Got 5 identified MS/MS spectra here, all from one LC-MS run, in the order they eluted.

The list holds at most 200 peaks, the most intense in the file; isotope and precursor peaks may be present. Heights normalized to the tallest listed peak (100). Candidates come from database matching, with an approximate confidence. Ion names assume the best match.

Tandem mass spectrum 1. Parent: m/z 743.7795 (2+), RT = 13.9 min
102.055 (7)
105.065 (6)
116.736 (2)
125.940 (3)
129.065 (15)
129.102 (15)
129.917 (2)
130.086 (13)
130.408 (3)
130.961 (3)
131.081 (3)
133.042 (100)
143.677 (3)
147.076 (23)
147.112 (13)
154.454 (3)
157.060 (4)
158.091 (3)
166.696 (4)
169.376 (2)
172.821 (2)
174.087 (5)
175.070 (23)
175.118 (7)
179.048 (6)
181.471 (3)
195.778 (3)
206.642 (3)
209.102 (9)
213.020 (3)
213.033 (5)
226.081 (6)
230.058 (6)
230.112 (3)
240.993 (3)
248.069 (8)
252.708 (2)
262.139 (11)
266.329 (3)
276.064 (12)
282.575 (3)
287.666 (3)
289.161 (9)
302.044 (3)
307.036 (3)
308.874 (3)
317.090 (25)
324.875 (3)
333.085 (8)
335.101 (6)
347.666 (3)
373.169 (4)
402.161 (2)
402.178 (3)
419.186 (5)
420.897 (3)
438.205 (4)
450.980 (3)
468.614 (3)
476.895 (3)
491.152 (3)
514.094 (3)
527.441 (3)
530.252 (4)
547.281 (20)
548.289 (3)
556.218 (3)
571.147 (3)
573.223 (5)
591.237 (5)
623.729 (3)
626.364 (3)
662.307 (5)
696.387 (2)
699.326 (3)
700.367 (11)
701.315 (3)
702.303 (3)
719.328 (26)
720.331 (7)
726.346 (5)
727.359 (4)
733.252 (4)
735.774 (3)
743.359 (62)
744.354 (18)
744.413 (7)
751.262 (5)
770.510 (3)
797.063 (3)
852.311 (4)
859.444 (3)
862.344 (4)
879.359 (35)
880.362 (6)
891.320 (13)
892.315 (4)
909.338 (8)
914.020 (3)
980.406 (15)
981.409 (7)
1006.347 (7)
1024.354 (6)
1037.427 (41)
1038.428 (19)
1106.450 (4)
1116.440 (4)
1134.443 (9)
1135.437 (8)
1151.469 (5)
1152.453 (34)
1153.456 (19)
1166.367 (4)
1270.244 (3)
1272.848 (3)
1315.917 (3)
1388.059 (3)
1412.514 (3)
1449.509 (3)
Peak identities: [(147.11, "y1"), (262.14, "y2"), (547.28, "y4"), (662.31, "y5"), (719.33, "y6"), (879.36, "y7"), (980.41, "y8"), (1037.43, "y9"), (1152.45, "y10"), (175.07, "b2"), (335.10, "b3"), (129.10, "y1-H2O"), (130.09, "y1-NH3"), (373.17, "y3-H2O"), (530.25, "y4-NH3"), (701.32, "y6-H2O"), (702.30, "y6-NH3"), (1134.44, "y10-H2O"), (157.06, "b2-H2O"), (317.09, "b3-H2O"), (147.08, "a2"), (230.06, "int. SC[Carbamidomethyl]-H2O"), (248.07, "int. SC[Carbamidomethyl]"), (276.06, "int. C[Carbamidomethyl]N[Deamidated]"), (333.09, "int. C[Carbamidomethyl]N[Deamidated]G"), (102.06, "Imm-E"), (133.04, "Imm-C(cam)"), (548.29, "y4 iso1"), (720.33, "y6 iso1"), (880.36, "y7 iso1"), (981.41, "y8 iso1"), (1038.43, "y9 iso1"), (1135.44, "y10-H2O iso1"), (1153.46, "y10 iso1")]
Best match: SSC[Carbamidomethyl]N[Deamidated]GTC[Carbamidomethyl]GDREDK
Reliability: confident, 99%
Next best: nothing close
Neutral mass: 1485.544 Da

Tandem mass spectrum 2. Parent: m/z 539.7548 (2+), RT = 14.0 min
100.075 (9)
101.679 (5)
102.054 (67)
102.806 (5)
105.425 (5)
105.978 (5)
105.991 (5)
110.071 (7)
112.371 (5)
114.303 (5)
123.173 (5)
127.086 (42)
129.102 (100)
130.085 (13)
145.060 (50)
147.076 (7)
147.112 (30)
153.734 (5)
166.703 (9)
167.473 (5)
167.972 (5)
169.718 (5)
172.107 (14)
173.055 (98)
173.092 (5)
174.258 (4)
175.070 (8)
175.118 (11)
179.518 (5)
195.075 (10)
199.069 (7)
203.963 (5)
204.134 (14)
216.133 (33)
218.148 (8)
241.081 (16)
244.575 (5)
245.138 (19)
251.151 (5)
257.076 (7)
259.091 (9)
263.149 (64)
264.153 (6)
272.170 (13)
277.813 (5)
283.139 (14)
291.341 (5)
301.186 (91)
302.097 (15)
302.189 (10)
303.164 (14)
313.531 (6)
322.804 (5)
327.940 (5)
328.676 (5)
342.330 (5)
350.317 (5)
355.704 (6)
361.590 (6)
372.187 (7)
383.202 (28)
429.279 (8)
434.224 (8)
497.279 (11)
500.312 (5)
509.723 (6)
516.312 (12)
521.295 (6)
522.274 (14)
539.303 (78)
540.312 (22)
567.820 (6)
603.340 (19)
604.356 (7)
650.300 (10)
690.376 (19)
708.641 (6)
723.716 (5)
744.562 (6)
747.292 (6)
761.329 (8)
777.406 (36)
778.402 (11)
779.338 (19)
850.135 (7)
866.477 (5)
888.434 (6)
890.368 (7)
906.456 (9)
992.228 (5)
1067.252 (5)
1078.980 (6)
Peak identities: [(147.11, "y1"), (204.13, "y2"), (301.19, "y3"), (429.28, "y4"), (516.31, "y5"), (603.34, "y6"), (690.38, "y7"), (777.41, "y8"), (906.46, "y9"), (173.06, "b1"), (302.10, "b2"), (129.10, "y1-H2O"), (130.09, "y1-NH3"), (888.43, "y9-H2O"), (145.06, "a1"), (303.16, "int. SSK"), (102.05, "Imm-E"), (302.19, "y3 iso1")]
Best match: [Carbamyl]-EESSSSKPGK
Reliability: confident, 99%
Next best: nothing close
Neutral mass: 1077.495 Da

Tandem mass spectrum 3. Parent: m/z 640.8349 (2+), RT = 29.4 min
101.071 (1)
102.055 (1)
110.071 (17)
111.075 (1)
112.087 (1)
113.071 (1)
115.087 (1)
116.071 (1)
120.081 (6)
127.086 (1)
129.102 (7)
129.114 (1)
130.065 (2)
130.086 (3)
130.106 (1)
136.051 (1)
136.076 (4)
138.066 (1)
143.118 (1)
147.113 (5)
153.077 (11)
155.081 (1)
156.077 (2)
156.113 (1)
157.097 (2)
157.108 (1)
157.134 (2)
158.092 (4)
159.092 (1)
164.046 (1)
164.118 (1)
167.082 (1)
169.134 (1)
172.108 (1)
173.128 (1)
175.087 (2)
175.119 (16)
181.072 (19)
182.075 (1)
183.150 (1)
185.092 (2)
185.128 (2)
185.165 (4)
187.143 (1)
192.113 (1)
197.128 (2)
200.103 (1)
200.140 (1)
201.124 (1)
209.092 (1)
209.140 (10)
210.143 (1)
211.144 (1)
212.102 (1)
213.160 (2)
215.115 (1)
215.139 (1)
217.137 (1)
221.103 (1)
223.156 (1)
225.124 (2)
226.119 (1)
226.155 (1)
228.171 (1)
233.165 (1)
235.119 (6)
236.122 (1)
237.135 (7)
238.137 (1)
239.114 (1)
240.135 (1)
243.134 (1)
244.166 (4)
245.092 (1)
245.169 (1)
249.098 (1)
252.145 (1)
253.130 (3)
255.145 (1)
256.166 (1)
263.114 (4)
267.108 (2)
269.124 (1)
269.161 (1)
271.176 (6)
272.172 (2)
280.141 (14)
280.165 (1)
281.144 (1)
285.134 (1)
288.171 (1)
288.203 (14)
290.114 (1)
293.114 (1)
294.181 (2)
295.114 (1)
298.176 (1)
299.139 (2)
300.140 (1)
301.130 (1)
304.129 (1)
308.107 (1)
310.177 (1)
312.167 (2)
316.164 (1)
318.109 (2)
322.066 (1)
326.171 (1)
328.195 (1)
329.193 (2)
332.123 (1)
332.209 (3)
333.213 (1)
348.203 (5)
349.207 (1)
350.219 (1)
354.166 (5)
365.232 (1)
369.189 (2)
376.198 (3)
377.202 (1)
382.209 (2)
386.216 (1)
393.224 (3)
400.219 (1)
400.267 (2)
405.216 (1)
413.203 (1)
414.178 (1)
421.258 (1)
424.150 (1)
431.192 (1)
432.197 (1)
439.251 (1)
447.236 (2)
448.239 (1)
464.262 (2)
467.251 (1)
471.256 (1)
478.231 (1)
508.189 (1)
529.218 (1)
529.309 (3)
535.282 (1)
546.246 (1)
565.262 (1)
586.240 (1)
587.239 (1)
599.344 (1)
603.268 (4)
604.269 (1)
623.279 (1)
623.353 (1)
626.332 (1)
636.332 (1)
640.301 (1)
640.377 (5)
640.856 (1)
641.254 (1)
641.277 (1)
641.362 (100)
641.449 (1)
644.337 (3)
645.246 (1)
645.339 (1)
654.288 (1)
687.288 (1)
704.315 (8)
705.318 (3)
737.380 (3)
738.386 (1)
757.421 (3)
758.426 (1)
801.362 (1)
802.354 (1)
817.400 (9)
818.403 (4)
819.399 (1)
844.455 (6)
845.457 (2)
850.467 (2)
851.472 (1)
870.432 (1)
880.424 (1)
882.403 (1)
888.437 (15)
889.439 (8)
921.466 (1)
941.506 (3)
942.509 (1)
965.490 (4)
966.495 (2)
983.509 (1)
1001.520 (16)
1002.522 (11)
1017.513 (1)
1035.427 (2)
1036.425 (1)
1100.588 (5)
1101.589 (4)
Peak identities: [(175.12, "y1"), (329.19, "y3"), (386.22, "y4"), (546.25, "y5"), (603.27, "y6"), (704.32, "y7"), (817.40, "y8"), (888.44, "y9"), (1001.52, "y10"), (1100.59, "y11"), (181.07, "b1"), (280.14, "b2"), (393.22, "b3"), (464.26, "b4"), (157.11, "y1-H2O"), (158.09, "y1-NH3"), (215.12, "y2-NH3"), (312.17, "y3-NH3"), (369.19, "y4-NH3"), (529.22, "y5-NH3"), (586.24, "y6-NH3"), (687.29, "y7-NH3"), (870.43, "y9-H2O"), (983.51, "y10-H2O"), (153.08, "a1"), (252.15, "a2"), (365.23, "a3"), (127.09, "int. GP-CO"), (155.08, "int. GP"), (157.13, "int. LA-CO"), (185.13, "int. LA"), (185.17, "int. VL-CO"), (187.14, "int. LT-CO"), (197.13, "int. LT-H2O"), (212.10, "int. GPG"), (213.16, "int. VL"), (215.14, "int. LT"), (110.07, "Imm-H"), (112.09, "Imm-R-NH3"), (129.11, "Imm-R"), (111.08, "Imm-H iso1"), (182.08, "b1 iso1"), (281.14, "b2 iso1"), (587.24, "y6-NH3 iso1"), (604.27, "y6 iso1"), (705.32, "y7 iso1"), (818.40, "y8 iso1"), (819.40, "y8 iso2"), (889.44, "y9 iso1"), (1002.52, "y10 iso1"), (1101.59, "y11 iso1")]
Best match: [Carbamyl]-HVLALTGC[Carbamidomethyl]GPGR
Reliability: confident, 98%
Next best: nothing close
Neutral mass: 1279.655 Da

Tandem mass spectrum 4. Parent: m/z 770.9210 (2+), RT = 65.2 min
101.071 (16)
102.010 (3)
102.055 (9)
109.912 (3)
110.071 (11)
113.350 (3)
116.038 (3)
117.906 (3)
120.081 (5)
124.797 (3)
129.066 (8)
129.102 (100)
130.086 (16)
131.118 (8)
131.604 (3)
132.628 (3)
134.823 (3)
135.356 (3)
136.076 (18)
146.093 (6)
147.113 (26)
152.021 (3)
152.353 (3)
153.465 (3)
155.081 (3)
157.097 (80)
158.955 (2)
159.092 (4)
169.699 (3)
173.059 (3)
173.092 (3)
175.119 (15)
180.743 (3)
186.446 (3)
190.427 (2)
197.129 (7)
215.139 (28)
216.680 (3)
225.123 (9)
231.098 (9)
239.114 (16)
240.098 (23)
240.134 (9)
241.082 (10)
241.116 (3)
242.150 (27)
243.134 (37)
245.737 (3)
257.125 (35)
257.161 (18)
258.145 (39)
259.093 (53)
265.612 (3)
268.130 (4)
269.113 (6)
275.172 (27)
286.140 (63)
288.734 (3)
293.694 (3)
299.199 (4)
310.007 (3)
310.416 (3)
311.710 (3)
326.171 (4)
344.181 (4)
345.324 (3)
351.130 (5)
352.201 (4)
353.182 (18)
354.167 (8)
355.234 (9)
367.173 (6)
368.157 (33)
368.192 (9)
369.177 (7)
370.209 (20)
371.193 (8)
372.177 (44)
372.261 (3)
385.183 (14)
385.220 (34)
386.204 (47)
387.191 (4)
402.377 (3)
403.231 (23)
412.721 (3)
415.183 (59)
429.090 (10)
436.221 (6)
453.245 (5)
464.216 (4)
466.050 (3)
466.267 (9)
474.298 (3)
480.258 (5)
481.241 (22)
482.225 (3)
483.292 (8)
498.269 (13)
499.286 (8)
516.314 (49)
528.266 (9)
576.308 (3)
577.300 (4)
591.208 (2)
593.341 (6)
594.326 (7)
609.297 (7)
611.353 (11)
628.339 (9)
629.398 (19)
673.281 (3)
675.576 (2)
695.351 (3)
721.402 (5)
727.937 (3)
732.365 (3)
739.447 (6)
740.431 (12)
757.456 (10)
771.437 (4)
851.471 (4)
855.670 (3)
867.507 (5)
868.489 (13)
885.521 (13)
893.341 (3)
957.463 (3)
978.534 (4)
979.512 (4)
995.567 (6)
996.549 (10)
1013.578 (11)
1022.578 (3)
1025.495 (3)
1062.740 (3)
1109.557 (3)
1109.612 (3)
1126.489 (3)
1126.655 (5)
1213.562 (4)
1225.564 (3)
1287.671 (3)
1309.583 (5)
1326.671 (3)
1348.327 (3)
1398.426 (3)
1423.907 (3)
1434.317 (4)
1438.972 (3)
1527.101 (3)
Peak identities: [(147.11, "y1"), (275.17, "y2"), (403.23, "y3"), (516.31, "y4"), (629.40, "y5"), (757.46, "y6"), (885.52, "y7"), (1013.58, "y8"), (1126.66, "y9"), (157.10, "b1"), (286.14, "b2"), (415.18, "b3"), (528.27, "b4"), (130.09, "y1-NH3"), (257.16, "y2-H2O"), (385.22, "y3-H2O"), (386.20, "y3-NH3"), (499.29, "y4-NH3"), (740.43, "y6-NH3"), (868.49, "y7-NH3"), (996.55, "y8-NH3"), (268.13, "b2-H2O"), (129.10, "a1"), (258.15, "a2"), (387.19, "a3"), (215.14, "int. EI-CO"), (225.12, "int. EI-H2O"), (231.10, "int. EE-CO"), (241.08, "int. EE-H2O"), (242.15, "int. IQ"), (243.13, "int. EI"), (257.13, "int. QQ"), (259.09, "int. EE"), (353.18, "int. EIQ-H2O"), (354.17, "int. EEI-H2O"), (355.23, "int. QIL"), (370.21, "int. IQQ"), (371.19, "int. EIQ"), (372.18, "int. EEI"), (385.18, "int. QQQ"), (483.29, "int. QQIL"), (498.27, "int. IQQQ"), (101.07, "Imm-Q"), (102.06, "Imm-E")]
Best match: [Carbamyl]-LEEIQQQILQQK
Reliability: confident, 99%
Next best: nothing close
Neutral mass: 1539.827 Da

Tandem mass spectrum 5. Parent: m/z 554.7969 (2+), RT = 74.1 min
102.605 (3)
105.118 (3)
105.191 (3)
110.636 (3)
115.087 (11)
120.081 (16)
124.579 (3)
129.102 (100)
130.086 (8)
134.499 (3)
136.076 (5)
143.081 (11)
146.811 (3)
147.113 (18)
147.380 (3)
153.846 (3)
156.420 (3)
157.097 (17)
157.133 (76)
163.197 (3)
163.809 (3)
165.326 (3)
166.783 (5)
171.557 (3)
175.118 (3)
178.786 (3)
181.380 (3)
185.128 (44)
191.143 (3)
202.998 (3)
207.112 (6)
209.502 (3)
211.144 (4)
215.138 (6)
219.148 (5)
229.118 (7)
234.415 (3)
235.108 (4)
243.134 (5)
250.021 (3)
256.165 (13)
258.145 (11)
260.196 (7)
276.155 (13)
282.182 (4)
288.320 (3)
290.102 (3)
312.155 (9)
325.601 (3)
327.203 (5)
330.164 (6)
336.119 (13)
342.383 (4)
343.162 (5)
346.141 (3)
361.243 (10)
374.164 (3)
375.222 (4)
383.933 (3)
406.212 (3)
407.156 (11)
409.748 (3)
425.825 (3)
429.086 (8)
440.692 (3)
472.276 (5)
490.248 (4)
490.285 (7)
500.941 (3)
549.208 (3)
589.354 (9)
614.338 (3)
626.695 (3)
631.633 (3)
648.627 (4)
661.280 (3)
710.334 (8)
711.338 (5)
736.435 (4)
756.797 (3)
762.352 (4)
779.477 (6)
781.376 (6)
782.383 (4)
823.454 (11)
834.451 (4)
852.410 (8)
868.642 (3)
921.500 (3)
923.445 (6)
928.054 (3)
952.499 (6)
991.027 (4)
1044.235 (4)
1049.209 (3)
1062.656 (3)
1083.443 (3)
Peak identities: [(147.11, "y1"), (260.20, "y2"), (361.24, "y3"), (490.29, "y4"), (589.35, "y5"), (823.45, "y7"), (952.50, "y8"), (157.10, "b1"), (130.09, "y1-NH3"), (472.28, "y4-H2O"), (129.10, "a1"), (258.15, "a2"), (312.16, "int. VET-H2O"), (330.16, "int. VET"), (120.08, "Imm-F")]
Best match: [Carbamyl]-IESFVETLK
Reliability: confident, 99%
Next best: nothing close
Neutral mass: 1107.579 Da

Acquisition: Sample source (organism): Homo sapiens. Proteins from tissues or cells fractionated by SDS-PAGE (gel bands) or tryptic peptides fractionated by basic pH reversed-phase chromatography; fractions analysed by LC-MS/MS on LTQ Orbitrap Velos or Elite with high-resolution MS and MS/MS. Recorded for this sample: clinical group: histologically normal; time: adult; material: CD4+ T cells; extract: basic reversed-phase peptide fractionation; method: basic reversed-phase fractionation, LTQ Orbitrap Velos; fraction: 20. Digestion enzyme: trypsin. Precursor fragmentation: HCD.